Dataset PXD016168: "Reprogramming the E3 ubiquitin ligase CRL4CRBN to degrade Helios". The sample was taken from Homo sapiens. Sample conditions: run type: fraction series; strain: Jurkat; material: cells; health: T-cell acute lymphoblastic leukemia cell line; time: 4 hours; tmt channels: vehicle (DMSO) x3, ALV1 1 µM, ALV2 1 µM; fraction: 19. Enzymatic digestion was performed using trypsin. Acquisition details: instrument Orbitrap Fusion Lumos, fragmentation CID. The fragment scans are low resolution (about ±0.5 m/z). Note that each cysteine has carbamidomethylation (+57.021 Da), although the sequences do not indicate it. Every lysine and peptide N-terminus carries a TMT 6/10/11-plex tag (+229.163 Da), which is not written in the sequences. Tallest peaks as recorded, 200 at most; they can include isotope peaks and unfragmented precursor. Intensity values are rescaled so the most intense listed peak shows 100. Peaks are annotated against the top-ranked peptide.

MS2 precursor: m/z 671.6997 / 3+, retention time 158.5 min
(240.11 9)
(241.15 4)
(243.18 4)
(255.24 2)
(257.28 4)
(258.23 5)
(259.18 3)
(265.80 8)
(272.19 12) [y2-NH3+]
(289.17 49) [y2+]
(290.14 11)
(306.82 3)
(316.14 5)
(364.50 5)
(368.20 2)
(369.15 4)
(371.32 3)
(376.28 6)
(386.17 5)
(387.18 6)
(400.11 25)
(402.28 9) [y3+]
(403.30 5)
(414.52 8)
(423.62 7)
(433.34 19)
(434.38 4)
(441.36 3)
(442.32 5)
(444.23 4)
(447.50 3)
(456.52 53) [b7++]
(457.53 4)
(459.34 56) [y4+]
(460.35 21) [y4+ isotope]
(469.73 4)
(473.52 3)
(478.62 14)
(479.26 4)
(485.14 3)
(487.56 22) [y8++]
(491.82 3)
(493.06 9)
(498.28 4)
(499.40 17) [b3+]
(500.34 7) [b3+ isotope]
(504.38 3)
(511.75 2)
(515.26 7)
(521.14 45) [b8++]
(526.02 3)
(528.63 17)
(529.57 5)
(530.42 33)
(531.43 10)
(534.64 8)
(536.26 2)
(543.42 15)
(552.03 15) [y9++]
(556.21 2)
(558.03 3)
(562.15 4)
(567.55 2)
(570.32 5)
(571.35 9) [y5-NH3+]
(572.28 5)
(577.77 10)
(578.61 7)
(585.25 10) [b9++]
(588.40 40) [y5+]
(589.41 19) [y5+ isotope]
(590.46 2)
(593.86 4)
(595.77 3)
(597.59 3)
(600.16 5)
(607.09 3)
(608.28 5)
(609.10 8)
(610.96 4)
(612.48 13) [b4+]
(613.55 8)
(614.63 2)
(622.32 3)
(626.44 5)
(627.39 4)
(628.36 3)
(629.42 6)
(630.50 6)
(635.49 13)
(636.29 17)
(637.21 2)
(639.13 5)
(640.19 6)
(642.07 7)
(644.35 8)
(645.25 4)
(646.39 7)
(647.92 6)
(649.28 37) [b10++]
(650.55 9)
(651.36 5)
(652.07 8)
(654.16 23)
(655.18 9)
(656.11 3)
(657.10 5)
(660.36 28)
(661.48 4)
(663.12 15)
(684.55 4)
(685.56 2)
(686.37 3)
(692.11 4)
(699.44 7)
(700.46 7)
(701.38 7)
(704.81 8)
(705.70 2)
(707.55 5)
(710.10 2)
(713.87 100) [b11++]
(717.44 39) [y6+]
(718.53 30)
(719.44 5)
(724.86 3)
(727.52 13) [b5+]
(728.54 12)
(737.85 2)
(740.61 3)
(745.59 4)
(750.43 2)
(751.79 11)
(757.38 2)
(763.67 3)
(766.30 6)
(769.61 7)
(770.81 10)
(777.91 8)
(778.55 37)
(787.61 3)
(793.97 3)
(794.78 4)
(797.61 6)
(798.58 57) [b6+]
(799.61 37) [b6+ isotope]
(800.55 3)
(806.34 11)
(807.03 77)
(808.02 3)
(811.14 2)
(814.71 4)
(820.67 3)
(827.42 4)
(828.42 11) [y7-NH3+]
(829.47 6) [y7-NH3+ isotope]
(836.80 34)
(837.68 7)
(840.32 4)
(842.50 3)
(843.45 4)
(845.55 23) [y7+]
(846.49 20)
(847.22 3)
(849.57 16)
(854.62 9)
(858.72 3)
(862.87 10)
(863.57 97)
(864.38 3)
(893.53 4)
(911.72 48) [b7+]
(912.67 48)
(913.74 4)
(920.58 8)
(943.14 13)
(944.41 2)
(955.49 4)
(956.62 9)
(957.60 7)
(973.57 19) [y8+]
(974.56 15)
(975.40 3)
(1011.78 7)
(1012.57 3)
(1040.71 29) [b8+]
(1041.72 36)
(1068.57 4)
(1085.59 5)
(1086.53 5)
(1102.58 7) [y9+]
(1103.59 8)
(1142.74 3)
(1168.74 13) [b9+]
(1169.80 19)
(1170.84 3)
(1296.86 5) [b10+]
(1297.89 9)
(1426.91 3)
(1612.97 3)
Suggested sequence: GIVLDALEQQEEGINR
Match probability: 99%
Formula: C83[13C]4H146N23[15N]O30 | Monoisotopic mass: 2012.0741 Da | Cleavages seen: 12 of 15 | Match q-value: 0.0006 | From protein: PRA1 family protein 3 (ARL6IP5, O75915) | Species: Homo sapiens | Measured neutral mass: 2012.077 Da